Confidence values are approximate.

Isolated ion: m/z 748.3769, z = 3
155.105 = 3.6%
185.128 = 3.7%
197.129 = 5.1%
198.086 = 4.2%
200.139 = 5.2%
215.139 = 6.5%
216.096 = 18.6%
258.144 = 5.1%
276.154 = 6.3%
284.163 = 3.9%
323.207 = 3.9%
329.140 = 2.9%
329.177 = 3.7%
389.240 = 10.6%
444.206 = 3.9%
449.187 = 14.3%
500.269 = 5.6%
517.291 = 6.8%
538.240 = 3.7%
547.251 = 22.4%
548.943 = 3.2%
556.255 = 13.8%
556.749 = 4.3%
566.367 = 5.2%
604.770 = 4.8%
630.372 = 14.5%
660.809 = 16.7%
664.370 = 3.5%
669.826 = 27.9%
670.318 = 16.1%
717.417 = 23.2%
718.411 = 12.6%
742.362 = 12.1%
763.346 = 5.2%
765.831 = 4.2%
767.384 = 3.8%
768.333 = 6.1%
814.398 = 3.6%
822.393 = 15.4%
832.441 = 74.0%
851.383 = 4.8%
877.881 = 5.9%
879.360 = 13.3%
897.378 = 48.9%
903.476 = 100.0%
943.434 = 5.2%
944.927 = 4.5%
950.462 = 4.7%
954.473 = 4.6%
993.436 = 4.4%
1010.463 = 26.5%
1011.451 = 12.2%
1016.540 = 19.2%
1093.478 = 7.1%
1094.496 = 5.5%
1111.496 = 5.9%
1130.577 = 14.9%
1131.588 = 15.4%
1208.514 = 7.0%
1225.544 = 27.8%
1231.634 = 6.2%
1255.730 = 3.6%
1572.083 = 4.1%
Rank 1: C[+57.0215]PKPSAQEITN[+0.9840]LADSLQLEK [fair, 75%]; alternatively C[+57.0215]PKPSAQ[+0.9840]EITNLADSLQLEK [speculative, 10%]
Too few site-determining ions to place the modification firmly.
Protein: POU domain, class 3, transcription factor 3 (POU3F3, P20264)
Location: 428-447
Protein's organism: Homo sapiens
Neutral mass: 2242.109 Da
Explained peaks (top candidate):
903.476 y8+
832.441 y7+
717.417 y6+
1131.588 y10+
630.372 y5+
742.362 parent-H2O+++
389.240 y3+
517.291 y4+
276.154 y2+
500.269 y4-NH3+
258.144 y2-H2O+
323.207 internal-PKP
444.206 internal-DSLQ

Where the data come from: The sample was sourced from Homo sapiens. The sample: strain: U2OS; extract: His10-SUMO-2 conjugate purification (denaturing). Protease for the digest: trypsin. Fragmentation type: HCD.